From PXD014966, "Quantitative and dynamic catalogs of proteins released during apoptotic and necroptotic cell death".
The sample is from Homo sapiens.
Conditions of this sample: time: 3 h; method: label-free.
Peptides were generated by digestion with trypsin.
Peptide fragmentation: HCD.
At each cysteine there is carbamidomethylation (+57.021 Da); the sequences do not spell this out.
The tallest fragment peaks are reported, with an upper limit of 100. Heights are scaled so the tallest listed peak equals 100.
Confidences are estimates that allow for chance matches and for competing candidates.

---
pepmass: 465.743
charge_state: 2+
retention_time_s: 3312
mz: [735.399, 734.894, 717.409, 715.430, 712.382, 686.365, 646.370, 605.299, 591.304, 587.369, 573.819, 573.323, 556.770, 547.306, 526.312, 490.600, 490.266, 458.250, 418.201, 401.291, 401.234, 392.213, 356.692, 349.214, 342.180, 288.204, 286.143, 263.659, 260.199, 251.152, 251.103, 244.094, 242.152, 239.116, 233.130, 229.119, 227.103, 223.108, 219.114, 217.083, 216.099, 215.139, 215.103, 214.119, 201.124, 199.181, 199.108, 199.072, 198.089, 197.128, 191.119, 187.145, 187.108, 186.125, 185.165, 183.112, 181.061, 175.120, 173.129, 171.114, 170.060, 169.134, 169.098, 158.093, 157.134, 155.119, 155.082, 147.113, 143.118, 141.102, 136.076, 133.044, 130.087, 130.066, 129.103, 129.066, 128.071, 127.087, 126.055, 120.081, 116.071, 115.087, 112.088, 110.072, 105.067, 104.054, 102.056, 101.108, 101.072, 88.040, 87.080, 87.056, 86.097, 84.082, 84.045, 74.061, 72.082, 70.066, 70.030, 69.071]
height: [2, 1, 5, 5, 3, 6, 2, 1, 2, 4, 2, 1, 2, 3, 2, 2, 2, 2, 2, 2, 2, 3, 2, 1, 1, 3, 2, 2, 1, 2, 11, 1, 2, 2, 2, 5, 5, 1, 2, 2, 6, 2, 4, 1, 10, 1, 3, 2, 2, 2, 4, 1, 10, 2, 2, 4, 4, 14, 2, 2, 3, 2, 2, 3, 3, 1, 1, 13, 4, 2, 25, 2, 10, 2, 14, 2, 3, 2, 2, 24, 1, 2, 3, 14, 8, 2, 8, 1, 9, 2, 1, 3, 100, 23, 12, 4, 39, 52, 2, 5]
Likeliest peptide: FAGEHTIR
How sure: unlikely, 35%
Not ruled out: something unlisted (likely, 65%)
Neutral mass: 929.471 Da
Peak annotations: immonium L/I = 86.097, immonium F = 120.081, immonium H = 110.072, y1 = 175.120, immonium E-H2O = 84.045, immonium E = 102.056, immonium T = 74.061, a2 = 191.119, y2 = 288.204, immonium R-NH3 = 112.088, y7++ = 392.213, y1-NH3 = 158.093, y6 = 712.382, b2 = 219.114, y4 = 526.312, y6++ = 356.692, y4++ = 263.659